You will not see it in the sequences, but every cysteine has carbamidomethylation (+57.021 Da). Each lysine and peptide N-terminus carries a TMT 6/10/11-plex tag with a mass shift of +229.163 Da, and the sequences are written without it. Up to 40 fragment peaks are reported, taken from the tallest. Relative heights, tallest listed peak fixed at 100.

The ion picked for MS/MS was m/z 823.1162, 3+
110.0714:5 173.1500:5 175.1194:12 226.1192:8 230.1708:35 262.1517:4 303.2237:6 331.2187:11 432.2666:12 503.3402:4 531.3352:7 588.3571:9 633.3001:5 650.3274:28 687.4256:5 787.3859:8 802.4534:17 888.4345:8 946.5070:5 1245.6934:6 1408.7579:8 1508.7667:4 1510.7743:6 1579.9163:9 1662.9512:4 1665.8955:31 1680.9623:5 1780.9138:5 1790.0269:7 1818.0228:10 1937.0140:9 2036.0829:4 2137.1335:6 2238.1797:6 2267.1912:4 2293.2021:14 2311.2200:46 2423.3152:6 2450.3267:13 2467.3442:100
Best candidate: TTVGVDGSLYKTHPQYSR [99%]
Modifications: only the fixed ones | Chemical formula: C104[13C]8H177N27[15N]2O33 | Monoisotopic mass: 2466.3273 Da | Precursor mass error: -0.2 ppm | Explained intensity: 79% | Protein: Hexokinase-1 (HK1, P19367) | Residues: 408-425 | Protein's organism: Homo sapiens | Order not fixed by the main ion series: G7-S8, P14-Y16
Fragment assignments: 175.1194 is y1 +R, 262.1517 is y2 +S, 650.3274 is y5 +PQY, 787.3859 is y6 +H, 888.4345 is y7 +T, 1245.6934 is y8 +K, 1408.7579 is y9 +Y, 1665.8955 is y12 +GSL, 1780.9138 is y13 +D, 1937.0140 is y15 +GV, 2036.0829 is y16 +V, 2137.1335 is y17 +T, 331.2187 is b1 +T, 432.2666 is b2 +T, 531.3352 is b3 +V, 588.3571 is b4 +G, 687.4256 is b5 +V, 802.4534 is b6 +D, 946.5070 is b8 +GS, 1579.9163 is b11 +LYK, 1680.9623 is b12 +T, 1818.0228 is b13 +H, 633.3001 is y5-NH3, 1662.9512 is b12-H2O, 303.2237 is a1, 503.3402 is a3, 1790.0269 is a13, 2467.3442 is parent, 226.1192 is int. PQ, 110.0714 is H immonium, 230.1708 is whole tag

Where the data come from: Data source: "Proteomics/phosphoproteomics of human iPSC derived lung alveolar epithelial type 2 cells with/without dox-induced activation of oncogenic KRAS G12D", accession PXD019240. Sample from Homo sapiens. Sample conditions: strain: iPSC line with NKX2-1 GFP and SFTPC tdTomato reporters; material: iPSC-derived alveolar epithelial type 2 cells; genotype: doxycycline-inducible KRAS G12D in AAVS1; extract: whole proteome; tmt mix: doxycycline vs vehicle. Peptides were produced with trypsin as the protease. The measurements were made on Q Exactive HF-X. Fragment peaks have been charge-reduced to 1+ wherever their charge could be determined.